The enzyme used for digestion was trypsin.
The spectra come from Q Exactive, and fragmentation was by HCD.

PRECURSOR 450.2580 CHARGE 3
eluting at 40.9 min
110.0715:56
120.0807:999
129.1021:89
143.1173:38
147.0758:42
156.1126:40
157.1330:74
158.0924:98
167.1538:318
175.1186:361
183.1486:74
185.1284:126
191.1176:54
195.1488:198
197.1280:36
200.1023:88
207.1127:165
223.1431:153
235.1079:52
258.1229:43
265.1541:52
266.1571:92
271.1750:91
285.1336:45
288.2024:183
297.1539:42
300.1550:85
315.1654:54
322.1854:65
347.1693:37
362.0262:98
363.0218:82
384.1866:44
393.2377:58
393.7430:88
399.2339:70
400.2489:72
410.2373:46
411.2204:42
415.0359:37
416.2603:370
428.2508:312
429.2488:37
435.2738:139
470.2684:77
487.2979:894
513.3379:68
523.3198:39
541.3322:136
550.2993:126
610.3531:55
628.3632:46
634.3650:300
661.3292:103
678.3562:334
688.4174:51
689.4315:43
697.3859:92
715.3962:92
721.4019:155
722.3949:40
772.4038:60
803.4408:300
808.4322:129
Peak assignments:
- 120.08: imm F
- 487.30: y4
- 416.26: y3
- 175.12: y1
- 428.25: b4
- 634.37: y5
- 288.20: y2
- 207.11: int. SF-CO
- 721.40: y6
- 541.33: b5
- 808.43: y7
- 158.09: y1-NH3
- 715.40: b7
- 697.39: b7-H2O
- 200.10: int. AQ
- 300.16: int. GEL
- 470.27: y4-NH3
- 399.23: y3-NH3
- 513.34: a5
- 610.35: b6-H2O
- 315.17: b3
- 235.11: int. SF
- 410.24: b4-H2O
- 628.36: b6
- 411.22: b4-NH3
- 297.15: b3-H2O
- 523.32: b5-H2O
- 347.17: int. FAQ
Putative IDs:
- KGELLSSFAQLR (prob. 99%)
Mods: none | Formula: C60H101N17O18 | Error: +0.8 ppm | Share of listed intensity explained: 60% | Backbone bonds with an ion: 9 of 11 | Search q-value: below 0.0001 | Stretches of unproven order: K1-E3